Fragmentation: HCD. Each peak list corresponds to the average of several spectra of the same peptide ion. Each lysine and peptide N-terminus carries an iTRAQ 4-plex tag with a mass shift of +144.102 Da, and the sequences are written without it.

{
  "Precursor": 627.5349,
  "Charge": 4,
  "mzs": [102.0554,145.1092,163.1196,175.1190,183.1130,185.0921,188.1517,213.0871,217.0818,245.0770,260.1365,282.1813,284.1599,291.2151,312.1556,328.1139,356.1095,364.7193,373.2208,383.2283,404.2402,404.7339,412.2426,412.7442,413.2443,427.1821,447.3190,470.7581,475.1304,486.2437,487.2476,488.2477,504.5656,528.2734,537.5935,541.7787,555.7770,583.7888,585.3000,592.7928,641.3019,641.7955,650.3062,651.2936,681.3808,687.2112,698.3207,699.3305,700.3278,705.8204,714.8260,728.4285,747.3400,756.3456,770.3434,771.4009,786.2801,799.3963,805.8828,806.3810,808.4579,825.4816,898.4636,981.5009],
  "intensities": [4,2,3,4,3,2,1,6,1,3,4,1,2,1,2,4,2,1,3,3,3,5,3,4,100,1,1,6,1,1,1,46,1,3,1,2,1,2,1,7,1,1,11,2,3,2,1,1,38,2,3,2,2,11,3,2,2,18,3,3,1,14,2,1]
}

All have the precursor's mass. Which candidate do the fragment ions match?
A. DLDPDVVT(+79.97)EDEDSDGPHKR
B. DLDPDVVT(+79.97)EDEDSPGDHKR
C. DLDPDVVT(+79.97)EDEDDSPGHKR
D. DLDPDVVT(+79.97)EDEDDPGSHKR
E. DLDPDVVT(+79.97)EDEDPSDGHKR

D, peptide DLDPDVVT(+79.97)EDEDDPGSHKR. Matched ions (b and y): 14 for A, 14 for B, 16 for C, 18 for D and 14 for E.

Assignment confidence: 99%
Matched peaks:
102.06	E immonium
145.11	cleaved tag
175.12	y1
185.09	int(DP-CO)
213.09	int(DP)
217.08	int(ED-CO)
245.08	int(ED)
260.14	b1
312.16	int(PDV)
328.11	int(DPD)
364.72	y5++
373.22	b2
404.24	y6-H2O++
404.73	y6-NH3++
413.24	y6++
427.18	int(DPDV)
447.32	y2
470.76	y7++
475.13	int(DEDD)
488.25	b3
528.27	y8++
583.79	y9-H2O++
585.30	b4
592.79	y9++
641.30	y10-H2O++
641.80	y10-NH3++
650.31	y10++
700.33	b5
705.82	y11-H2O++
714.83	y11++
728.43	y5
756.35	y12-H3PO4++
771.40	a6
799.40	b6
805.88	y13-H3PO4++
806.38	y13-H3PO4++ iso1
808.46	y6-NH3
825.48	y6
898.46	b7
981.50	b8-H3PO4